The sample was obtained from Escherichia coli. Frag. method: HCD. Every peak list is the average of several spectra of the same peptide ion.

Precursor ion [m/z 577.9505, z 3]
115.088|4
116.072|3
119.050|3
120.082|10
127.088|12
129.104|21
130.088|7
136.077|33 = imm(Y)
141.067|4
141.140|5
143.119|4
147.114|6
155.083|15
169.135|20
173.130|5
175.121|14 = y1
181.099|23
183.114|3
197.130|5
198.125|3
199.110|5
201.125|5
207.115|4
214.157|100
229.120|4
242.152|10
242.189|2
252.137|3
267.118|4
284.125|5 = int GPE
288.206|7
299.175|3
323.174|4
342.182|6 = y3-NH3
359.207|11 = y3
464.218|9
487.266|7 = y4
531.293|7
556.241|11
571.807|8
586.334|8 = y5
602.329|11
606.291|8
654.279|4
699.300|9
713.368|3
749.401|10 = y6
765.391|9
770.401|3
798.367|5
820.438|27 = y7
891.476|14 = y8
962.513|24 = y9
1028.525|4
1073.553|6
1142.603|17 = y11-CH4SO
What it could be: {"ELGPEPM[Oxidation]AAAYVQPSR": "strong, 95%"}
Modifications: oxidation on M7 | Bonds covered: 8 of 15 | Protein: Glycine--tRNA ligase alpha subunit (glyQ, P00960) | Position in protein: 48-63 | Taxon: Escherichia coli | Residues the ladder does not order: E1-M7, P14-S15